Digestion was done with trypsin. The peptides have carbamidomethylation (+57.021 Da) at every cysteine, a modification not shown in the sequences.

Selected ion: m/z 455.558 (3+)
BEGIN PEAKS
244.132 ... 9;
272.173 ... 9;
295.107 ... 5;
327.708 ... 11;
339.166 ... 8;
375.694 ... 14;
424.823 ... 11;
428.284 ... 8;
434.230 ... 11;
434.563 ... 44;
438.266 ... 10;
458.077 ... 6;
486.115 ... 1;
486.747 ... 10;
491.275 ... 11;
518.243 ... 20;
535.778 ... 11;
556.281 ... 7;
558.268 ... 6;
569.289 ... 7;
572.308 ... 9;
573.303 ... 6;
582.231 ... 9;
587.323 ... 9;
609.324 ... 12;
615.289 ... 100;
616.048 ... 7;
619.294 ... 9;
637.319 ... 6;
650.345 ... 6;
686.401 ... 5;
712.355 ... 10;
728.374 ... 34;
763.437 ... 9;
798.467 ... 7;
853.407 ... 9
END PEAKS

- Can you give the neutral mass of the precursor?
  Taking the proton mass 1.00728 off the m/z and then multiplying by 3 gives 1363.652 Da.

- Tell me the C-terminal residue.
  The residue is arginine (R).

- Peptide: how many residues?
  A total of 11 residues.

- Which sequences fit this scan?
  M(ox)FVDKLPDMPR (confidence 99%)

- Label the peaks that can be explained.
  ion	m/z
y5	615.289
y6	728.374
y4	518.243
b6²⁺	375.694
y10²⁺	609.324
prec-CH4SO³⁺	434.230
y9²⁺	535.778
y2	272.173
b5-H2O	619.294
b5-CH4SO	573.303
b2	295.107

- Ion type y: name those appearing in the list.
  y2, y4, y5, y6, y9 and y10.